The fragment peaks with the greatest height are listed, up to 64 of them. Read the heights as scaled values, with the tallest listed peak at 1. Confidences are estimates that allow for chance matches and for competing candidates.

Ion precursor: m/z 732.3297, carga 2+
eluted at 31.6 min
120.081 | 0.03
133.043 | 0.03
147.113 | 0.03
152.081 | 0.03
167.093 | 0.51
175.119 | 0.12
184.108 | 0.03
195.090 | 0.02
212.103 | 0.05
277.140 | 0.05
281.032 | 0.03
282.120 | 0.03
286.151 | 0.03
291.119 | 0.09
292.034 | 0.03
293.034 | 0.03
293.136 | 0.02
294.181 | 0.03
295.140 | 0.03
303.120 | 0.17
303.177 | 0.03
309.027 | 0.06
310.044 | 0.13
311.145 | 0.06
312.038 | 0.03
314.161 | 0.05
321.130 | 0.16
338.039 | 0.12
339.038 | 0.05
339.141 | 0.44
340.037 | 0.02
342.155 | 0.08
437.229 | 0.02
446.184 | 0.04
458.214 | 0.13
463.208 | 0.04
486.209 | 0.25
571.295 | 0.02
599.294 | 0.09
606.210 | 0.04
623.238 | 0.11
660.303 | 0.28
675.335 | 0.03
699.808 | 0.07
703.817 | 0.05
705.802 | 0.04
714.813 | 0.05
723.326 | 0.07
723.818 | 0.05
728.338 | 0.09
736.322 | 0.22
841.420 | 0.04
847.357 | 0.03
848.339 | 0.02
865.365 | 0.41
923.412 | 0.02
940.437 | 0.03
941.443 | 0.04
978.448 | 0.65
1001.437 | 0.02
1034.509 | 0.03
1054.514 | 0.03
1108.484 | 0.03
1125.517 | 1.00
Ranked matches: {"GSH[Carbamidomethyl]FIELC[Carbamidomethyl]C[Carbamidomethyl]QR": "90%"}
Elemental formula: C60H94N20O19S2; Theoretical neutral mass: 1462.6446 Da; Error: +0.2 ppm; Bonds covered: 10 of 10; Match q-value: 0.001; Taxon: Legionella pneumophila
What each peak is:
120.081 | 0.03 = Imm-F
133.043 | 0.03 = Imm-C(cam)
147.113 | 0.03 = ?
152.081 | 0.03 = ?
167.093 | 0.51 = ?
175.119 | 0.12 = y1
184.108 | 0.03 = ?
195.090 | 0.02 = ?
212.103 | 0.05 = ?
277.140 | 0.05 = ?
281.032 | 0.03 = ?
282.120 | 0.03 = int SH[Carbamidomethyl]
286.151 | 0.03 = y2-17
291.119 | 0.09 = ?
292.034 | 0.03 = ?
293.034 | 0.03 = ?
293.136 | 0.02 = ?
294.181 | 0.03 = ?
295.140 | 0.03 = ?
303.120 | 0.17 = ?
303.177 | 0.03 = y2
309.027 | 0.06 = ?
310.044 | 0.13 = ?
311.145 | 0.06 = a3
312.038 | 0.03 = ?
314.161 | 0.05 = int H[Carbamidomethyl]F-28
321.130 | 0.16 = b3-18
338.039 | 0.12 = ?
339.038 | 0.05 = ?
339.141 | 0.44 = b3
340.037 | 0.02 = ?
342.155 | 0.08 = int H[Carbamidomethyl]F
437.229 | 0.02 = ?
446.184 | 0.04 = y3-17
458.214 | 0.13 = a4
463.208 | 0.04 = y3
486.209 | 0.25 = b4
571.295 | 0.02 = a5
599.294 | 0.09 = b5
606.210 | 0.04 = y4-17
623.238 | 0.11 = y4
660.303 | 0.28 = y9^2+
675.335 | 0.03 = ?
699.808 | 0.07 = ?
703.817 | 0.05 = y10^2+
705.802 | 0.04 = ?
714.813 | 0.05 = ?
723.326 | 0.07 = prec-18^2+
723.818 | 0.05 = prec-17^2+
728.338 | 0.09 = b6
736.322 | 0.22 = y5
841.420 | 0.04 = b7
847.357 | 0.03 = y6-18
848.339 | 0.02 = y6-17
865.365 | 0.41 = y6
923.412 | 0.02 = ?
940.437 | 0.03 = ?
941.443 | 0.04 = ?
978.448 | 0.65 = y7
1001.437 | 0.02 = ?
1034.509 | 0.03 = ?
1054.514 | 0.03 = ?
1108.484 | 0.03 = y8-17
1125.517 | 1.00 = y8

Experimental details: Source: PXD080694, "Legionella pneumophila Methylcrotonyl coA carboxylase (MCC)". Species in the dataset: Legionella pneumophila subsp. pneumophila and Legionella pneumophila subsp. pneumophila str. Philadelphia 1. Proteolytic enzyme: trypsin. The peptides were measured on Orbitrap Exploris 240.